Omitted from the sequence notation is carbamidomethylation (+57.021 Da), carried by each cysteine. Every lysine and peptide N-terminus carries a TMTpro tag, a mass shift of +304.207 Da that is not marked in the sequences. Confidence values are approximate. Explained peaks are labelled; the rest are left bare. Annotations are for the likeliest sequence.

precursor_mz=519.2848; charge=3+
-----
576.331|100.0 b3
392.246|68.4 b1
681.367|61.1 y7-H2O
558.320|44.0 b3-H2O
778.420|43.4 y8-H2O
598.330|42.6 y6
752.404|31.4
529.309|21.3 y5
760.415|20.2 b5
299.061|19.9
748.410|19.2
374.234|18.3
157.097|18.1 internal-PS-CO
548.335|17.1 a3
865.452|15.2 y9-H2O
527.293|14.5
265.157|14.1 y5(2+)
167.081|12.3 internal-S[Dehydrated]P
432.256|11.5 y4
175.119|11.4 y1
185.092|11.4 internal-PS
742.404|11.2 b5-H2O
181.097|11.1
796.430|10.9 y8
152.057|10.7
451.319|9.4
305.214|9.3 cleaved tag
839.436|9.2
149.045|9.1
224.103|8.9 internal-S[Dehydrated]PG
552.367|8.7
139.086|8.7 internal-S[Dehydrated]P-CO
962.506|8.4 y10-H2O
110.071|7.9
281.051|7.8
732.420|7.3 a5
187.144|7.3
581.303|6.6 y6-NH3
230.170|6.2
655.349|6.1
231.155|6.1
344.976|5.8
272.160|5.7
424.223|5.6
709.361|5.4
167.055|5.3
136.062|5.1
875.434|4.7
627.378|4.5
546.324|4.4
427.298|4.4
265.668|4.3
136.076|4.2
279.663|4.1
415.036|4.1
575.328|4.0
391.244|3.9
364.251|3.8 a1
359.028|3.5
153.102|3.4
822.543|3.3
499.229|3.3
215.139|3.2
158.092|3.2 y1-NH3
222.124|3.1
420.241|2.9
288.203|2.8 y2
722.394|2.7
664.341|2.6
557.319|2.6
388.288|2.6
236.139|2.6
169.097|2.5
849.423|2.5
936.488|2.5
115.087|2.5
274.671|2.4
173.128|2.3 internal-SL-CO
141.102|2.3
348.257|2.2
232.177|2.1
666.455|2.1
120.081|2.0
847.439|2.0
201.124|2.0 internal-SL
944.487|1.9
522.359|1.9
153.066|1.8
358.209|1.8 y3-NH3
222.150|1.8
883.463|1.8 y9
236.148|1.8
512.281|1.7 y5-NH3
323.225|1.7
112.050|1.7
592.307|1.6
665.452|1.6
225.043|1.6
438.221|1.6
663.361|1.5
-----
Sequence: SPSPSPTS[Dehydrated]PGSLR
Conf.: 0.90
Theoretical neutral mass: 1554.8327 Da
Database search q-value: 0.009
Protein: Serine/threonine-protein kinase DCLK1 (Dclk1, O08875)
Residues: 23-35
Species: Rattus norvegicus
Precursor neutral mass: 1554.833 Da

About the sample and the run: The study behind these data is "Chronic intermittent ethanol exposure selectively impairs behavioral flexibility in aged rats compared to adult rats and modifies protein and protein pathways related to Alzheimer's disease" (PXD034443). The sample under study is from Rattus norvegicus. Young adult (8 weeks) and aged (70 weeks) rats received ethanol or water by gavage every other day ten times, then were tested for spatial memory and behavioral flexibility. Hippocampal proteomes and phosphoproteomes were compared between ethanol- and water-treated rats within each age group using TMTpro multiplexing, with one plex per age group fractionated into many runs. Sample details: material: hippocampus; time: young adult (8 weeks old at start); extract: phosphopeptide enrichment; tmt mix: ethanol gavage and water gavage rats; fraction: 10. Digestion enzyme: trypsin. The mass spectrometer used for acquisition was Q Exactive HF.